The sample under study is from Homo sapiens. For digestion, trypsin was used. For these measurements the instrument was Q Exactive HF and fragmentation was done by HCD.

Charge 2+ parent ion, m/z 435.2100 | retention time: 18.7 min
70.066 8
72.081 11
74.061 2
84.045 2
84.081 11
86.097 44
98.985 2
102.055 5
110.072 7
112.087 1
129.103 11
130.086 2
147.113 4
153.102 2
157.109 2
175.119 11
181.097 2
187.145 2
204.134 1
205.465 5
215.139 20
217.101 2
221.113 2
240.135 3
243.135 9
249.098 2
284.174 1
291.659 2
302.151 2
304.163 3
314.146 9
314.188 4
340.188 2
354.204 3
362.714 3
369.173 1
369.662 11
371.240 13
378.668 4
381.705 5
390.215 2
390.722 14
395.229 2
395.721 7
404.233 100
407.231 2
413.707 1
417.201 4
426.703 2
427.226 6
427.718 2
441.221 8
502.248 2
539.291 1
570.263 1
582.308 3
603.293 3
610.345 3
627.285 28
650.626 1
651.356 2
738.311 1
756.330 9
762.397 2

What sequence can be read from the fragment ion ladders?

Precursor neutral mass is 868.405 Da (m/z 435.2100, charge state 2+).

The y series is read from the C-terminus and starts from water plus a proton (19.018):
y1 175.119: +156.101 = R
y2 304.163: +129.044 = E
y3 441.221: +137.058 = H
y4 570.263: +129.042 = E
y5 627.285: +57.022 = G
y6 756.330: +129.045 = E
Step from the final y ion to the whole peptide (MH+): 113.08 = L/I

The matched peptide is LEGEHER, calculated mass 868.404 Da. The ladders do not distinguish L from I.

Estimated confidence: 99%
Ion assignments:
* 84.045 = imm. E-H2O
* 86.097 = imm. L/I
* 102.055 = imm. E
* 110.072 = imm. H
* 112.087 = imm. R-NH3
* 157.109 = y1-H2O
* 175.119 = y1
* 215.139 = a2
* 243.135 = b2
* 304.163 = y2
* 314.146 = y5++
* 369.662 = y6-H2O++
* 378.668 = y6++
* 441.221 = y3
* 570.263 = y4
* 627.285 = y5
* 738.311 = y6-H2O
* 756.330 = y6